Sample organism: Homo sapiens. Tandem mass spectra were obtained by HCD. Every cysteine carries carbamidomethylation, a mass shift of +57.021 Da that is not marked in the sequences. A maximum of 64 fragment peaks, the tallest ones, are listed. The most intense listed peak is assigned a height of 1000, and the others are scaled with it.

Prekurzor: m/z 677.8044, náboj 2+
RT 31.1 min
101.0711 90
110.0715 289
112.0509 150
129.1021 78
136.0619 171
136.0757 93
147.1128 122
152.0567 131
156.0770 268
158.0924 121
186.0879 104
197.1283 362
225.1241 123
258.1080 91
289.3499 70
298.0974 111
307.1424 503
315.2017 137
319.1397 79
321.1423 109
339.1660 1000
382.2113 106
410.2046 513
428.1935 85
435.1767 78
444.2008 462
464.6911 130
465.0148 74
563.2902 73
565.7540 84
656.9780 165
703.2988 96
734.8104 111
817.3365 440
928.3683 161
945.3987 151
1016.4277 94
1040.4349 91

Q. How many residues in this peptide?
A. 11 residues in total.

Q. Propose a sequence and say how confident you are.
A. (-17.03)-QINAQNCVHCK (prob. 99%)

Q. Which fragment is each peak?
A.
immonium Q 101.0711
immonium H 110.0715
y_1-H2O 129.1021
y_1 147.1128
NA-CO internal 158.0924
NA internal 186.0879
a_2 197.1283
b_2 225.1241
HC internal 298.0974
y_2 307.1424
b_3 339.1660
b_4 410.2046
y_3 444.2008
y_7-NH3++ 464.6911
y_9++ 565.7540
y_5 703.2988
y_6 817.3365
y_7-NH3 928.3683
y_7 945.3987
y_8 1016.4277